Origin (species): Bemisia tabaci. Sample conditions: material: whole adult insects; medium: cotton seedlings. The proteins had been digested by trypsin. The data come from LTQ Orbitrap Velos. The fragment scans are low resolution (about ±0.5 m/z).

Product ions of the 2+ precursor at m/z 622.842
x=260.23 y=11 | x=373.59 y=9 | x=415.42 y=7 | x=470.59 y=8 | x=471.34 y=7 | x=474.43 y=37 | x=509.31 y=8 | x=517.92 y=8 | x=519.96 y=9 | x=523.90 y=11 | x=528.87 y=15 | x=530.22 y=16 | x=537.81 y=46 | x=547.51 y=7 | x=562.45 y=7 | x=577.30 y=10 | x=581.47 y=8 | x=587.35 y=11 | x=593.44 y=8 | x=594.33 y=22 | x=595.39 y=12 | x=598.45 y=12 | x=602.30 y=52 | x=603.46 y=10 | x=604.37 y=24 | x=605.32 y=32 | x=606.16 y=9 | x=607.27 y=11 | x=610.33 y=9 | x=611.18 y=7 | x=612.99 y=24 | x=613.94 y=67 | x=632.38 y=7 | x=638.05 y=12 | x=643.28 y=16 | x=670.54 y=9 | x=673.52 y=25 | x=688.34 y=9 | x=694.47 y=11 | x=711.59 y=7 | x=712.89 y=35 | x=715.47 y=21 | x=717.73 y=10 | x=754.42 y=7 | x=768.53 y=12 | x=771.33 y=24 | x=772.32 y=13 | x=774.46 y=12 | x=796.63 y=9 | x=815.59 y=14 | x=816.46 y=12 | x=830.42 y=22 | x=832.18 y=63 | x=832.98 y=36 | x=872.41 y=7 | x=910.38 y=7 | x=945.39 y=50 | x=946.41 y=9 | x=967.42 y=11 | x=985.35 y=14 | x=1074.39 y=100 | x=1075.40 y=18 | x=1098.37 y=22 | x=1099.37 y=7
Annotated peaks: 260.23 y2, 474.43 y4, 602.30 y5, 715.47 y6, 830.42 y7, 945.39 y8, 1074.39 y9, 537.81 y9^2, 587.35 y10^2, 530.22 b5, 643.28 b6, 771.33 b7, 872.41 b8, 985.35 b9, 1098.37 b10, 754.42 b7-NH3, 967.42 b9-H2O, 613.94 precursor-H2O^2, 603.46 y5 13C, 772.32 b7 13C, 946.41 y8 13C, 1075.40 y9 13C, 1099.37 b10 13C
Possible sequences:
* AVEDDIQTIIK 99%
Mods: none
Formula: C54H93N13O20
Intensity explained: 51%
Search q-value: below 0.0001
Source protein: 26S proteasome regulatory subunit 7 (BEMITA_LOCUS7371, A0A9P0ADG9)
Residues: 49-59
Species: Bemisia tabaci
Neutral mass: 1243.669 Da
Stretches of unproven order: none